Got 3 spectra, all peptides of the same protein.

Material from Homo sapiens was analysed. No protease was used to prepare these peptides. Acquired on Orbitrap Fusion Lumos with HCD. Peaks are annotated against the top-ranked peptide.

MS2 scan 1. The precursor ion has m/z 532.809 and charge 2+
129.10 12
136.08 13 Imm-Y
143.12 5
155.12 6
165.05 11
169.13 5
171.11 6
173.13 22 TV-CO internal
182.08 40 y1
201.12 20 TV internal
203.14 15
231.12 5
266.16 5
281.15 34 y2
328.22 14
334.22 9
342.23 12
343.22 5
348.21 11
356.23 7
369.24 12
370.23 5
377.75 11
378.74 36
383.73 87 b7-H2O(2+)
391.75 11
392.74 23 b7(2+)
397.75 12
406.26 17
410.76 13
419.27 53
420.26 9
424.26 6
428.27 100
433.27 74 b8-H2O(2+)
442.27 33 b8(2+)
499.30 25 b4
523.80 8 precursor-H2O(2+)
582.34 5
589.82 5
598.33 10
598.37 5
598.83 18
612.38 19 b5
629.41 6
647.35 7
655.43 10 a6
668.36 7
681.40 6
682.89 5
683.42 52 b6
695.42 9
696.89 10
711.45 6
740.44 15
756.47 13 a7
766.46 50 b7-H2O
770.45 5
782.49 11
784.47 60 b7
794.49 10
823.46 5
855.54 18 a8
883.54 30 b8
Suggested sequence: RVKDLATVY [0.99]

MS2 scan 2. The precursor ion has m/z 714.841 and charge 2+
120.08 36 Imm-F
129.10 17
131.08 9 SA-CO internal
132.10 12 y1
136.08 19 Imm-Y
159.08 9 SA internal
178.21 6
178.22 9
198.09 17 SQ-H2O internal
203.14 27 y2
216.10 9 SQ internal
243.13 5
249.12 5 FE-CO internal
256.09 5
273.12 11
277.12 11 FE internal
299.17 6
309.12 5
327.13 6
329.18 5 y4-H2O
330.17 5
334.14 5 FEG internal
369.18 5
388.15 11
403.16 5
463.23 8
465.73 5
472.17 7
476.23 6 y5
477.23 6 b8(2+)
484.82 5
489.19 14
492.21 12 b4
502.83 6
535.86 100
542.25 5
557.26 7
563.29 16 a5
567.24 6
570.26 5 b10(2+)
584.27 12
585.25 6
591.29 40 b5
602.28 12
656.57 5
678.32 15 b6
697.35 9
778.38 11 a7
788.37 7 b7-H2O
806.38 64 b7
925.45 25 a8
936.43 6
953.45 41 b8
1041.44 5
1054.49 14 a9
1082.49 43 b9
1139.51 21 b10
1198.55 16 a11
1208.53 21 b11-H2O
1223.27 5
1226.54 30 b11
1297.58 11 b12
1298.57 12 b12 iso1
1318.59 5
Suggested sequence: GRDYVSQFEGSAL [0.99]

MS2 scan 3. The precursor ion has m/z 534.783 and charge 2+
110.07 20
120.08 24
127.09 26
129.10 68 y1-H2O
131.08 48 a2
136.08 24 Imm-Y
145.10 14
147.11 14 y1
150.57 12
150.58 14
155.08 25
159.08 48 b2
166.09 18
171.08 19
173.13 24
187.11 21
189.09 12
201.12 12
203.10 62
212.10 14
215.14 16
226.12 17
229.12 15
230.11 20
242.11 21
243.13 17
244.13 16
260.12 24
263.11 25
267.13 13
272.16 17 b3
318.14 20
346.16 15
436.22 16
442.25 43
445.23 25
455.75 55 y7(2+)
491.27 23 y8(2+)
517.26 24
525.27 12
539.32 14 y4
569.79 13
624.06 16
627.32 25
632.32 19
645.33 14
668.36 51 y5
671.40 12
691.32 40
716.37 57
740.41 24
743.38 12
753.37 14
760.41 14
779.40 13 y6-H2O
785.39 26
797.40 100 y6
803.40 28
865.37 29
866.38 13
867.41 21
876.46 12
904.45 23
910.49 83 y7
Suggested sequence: SALEEYTKK [0.99]

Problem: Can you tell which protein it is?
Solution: Apolipoprotein A-I (APOA1, P02647).

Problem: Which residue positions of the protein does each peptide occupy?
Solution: RVKDLATVY (34-42), GRDYVSQFEGSAL (50-62), SALEEYTKK (255-263).

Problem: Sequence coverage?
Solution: Coverage 12% (31/267 residues).